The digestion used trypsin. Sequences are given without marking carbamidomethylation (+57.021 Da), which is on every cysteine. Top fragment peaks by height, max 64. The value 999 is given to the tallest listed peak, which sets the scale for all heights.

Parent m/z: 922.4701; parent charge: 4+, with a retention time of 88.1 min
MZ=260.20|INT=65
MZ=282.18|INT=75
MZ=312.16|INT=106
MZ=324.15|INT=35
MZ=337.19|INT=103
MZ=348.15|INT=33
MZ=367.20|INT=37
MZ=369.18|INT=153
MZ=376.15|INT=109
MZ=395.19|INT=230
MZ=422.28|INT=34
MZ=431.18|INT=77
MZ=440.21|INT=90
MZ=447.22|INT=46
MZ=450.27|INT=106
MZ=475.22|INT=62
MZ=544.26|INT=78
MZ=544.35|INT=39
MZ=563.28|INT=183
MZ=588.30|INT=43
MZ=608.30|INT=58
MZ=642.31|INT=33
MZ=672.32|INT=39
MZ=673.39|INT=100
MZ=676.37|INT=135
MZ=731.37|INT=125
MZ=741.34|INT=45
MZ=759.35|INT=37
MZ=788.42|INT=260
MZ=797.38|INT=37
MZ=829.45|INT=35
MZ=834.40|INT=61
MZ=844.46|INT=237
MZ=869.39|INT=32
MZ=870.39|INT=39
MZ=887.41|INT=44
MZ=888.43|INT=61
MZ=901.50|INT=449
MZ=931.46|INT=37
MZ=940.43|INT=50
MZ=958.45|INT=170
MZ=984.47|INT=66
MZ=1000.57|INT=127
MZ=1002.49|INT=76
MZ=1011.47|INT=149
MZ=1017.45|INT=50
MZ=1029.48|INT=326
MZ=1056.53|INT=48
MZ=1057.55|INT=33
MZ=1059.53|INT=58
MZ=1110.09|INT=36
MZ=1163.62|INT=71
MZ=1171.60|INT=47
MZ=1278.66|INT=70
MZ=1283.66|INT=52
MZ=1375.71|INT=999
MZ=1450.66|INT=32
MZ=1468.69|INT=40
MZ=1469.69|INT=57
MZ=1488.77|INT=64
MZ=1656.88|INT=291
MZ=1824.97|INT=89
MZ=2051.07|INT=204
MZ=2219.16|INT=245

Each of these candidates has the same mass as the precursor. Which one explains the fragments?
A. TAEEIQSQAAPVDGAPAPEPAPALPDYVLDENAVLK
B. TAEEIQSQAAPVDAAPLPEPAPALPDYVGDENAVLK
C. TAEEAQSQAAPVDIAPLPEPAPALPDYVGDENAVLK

TAEEIQSQAAPVDGAPAPEPAPALPDYVLDENAVLK, labeled A. Matched b and y ions stand at 22 for A, 11 for B and 5 for C.

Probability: 99%
Interpreted peaks: {"y2": 260.20, "PAL internal": 282.18, "PVD internal": 312.16, "PEP internal": 324.15, "APAP internal": 337.19, "PVDG internal": 369.18, "PDY internal": 376.15, "PAPE internal": 395.19, "b4": 431.18, "PVDGA internal": 440.21, "PAPAL internal": 450.27, "PDYV internal": 475.22, "b5": 544.26, "y5": 544.35, "PAPEPA internal": 563.28, "PDYVL internal": 588.30, "b6": 672.32, "y6": 673.39, "b7-H2O": 741.34, "b7": 759.35, "y7": 788.42, "b8-H2O": 869.39, "b8-NH3": 870.39, "b8": 887.41, "y8": 901.50, "b9-H2O": 940.43, "b9": 958.45, "y9": 1000.57, "b10-H2O": 1011.47, "b10": 1029.48, "y21(2+)": 1110.09, "y10": 1163.62, "y11": 1278.66, "y12": 1375.71, "b15": 1468.69, "b15 13C": 1469.69, "y15": 1656.88, "y17": 1824.97, "y19": 2051.07, "y21": 2219.16}